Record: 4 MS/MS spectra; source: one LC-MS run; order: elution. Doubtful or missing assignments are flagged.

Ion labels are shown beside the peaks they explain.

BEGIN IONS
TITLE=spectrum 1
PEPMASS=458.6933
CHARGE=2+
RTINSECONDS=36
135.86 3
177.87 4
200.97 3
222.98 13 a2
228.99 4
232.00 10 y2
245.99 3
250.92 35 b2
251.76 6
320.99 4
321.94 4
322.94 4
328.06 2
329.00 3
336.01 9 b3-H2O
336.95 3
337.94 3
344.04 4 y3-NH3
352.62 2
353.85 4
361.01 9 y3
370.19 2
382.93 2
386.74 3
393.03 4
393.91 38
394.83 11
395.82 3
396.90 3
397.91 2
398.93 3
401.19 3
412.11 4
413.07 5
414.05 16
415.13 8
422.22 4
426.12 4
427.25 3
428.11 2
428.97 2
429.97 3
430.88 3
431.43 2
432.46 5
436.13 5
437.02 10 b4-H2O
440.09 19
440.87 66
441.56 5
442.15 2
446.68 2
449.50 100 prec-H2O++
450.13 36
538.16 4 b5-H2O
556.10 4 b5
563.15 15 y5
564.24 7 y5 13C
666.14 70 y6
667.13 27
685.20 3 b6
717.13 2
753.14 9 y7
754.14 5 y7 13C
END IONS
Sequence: YSCTTEGR, probability 95%
Precursor mass error: -3.9 ppm | Organism: Homo sapiens | Measured neutral mass: 915.372 Da

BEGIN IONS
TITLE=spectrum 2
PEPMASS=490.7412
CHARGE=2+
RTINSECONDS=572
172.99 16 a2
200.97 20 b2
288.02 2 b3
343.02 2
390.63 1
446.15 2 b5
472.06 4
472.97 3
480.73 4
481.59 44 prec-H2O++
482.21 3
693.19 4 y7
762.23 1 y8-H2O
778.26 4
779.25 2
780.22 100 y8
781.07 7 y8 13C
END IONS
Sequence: TVSGTDCVAK, probability 70% / something else, probability 30%
Measured neutral mass: 979.468 Da

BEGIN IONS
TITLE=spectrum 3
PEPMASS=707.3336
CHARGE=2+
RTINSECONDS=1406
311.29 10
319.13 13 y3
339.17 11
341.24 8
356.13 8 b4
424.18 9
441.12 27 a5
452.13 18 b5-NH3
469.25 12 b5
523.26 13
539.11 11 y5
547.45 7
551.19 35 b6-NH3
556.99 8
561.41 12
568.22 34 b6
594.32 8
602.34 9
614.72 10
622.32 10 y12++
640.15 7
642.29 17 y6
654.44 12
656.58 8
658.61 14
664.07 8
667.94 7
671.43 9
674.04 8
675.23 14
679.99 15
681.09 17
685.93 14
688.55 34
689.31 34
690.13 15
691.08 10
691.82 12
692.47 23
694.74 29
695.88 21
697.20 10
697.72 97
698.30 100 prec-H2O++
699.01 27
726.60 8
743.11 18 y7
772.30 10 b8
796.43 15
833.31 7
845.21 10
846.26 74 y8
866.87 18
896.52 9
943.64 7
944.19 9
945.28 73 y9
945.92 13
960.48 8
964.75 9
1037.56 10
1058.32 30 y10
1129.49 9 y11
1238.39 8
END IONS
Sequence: LGNALVCTCYGGSR, probability 99%
Precursor mass error: -1.0 ppm | Organism: Homo sapiens | Measured neutral mass: 1412.653 Da

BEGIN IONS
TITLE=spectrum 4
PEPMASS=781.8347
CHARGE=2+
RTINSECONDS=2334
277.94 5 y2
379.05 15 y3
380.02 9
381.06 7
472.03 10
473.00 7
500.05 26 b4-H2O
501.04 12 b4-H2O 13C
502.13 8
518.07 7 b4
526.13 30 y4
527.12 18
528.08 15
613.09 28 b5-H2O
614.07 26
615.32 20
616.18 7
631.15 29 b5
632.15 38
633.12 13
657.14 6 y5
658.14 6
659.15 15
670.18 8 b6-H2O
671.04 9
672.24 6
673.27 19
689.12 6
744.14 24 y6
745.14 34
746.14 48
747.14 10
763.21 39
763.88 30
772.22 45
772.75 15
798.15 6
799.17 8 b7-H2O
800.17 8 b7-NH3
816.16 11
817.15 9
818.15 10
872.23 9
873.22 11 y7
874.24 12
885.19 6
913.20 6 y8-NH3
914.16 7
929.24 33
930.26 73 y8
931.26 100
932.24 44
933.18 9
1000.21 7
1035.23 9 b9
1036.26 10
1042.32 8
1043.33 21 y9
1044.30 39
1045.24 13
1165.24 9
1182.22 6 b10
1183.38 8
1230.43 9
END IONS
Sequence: ESDWLGESMFTCR picked at isotope +2, probability 90%
Organism: Homo sapiens | Measured neutral mass: 1561.655 Da (M+2 peak)

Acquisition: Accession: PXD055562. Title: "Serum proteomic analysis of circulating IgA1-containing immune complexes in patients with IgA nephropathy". The sample was prepared from Homo sapiens. The digesting enzyme was trypsin. The data come from LTQ Orbitrap Velos. Expect fragment mass errors of up to 0.5 m/z.